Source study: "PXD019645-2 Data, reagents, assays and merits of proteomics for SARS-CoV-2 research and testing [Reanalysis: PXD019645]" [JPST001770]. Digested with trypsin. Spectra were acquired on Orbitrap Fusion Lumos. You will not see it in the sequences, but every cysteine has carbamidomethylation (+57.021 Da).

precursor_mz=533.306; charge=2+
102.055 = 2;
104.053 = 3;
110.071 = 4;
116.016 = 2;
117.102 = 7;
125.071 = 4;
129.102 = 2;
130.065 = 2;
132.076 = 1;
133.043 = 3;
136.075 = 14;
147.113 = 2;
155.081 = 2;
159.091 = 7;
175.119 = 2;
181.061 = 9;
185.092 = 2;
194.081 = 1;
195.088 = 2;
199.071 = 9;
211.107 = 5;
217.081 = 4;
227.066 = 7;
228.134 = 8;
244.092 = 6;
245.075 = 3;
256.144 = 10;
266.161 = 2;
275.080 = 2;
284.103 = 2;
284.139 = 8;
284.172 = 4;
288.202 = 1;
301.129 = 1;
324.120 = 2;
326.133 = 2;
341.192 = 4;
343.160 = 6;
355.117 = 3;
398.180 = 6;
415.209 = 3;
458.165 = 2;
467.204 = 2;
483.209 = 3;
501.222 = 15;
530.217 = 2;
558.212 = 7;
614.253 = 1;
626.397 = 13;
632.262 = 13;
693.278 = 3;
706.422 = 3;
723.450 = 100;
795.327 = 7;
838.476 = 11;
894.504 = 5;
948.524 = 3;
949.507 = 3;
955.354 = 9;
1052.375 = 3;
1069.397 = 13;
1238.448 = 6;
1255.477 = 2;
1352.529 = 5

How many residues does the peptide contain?
It contains 9 residues.

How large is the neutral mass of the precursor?
That works out to 1064.597 Da: (m/z − 1.00728) × 2.

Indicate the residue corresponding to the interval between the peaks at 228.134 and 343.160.
Spacing 115.026 -> aspartate (D), residue mass 115.027.

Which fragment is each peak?
y1 175.12
y2 288.20
y5 626.40
y6 723.45
y7 838.48
b2 228.13
b3 343.16
y6-NH3 706.42
y8-H2O 948.52
y8-NH3 949.51
b2-NH3 211.11
b3-NH3 326.13

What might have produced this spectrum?
VQDPPLQLR (prob. 0.99)
Further peaks fit a co-eluting peptide: EDPWNCYMCGHK (3+), giving y1 147.11, b2 245.08, y2 284.17, y3 341.19, y4 501.22, y5 632.26, y6 795.33, y7 955.35, y8 1069.40, y9 1255.48, y10 1352.53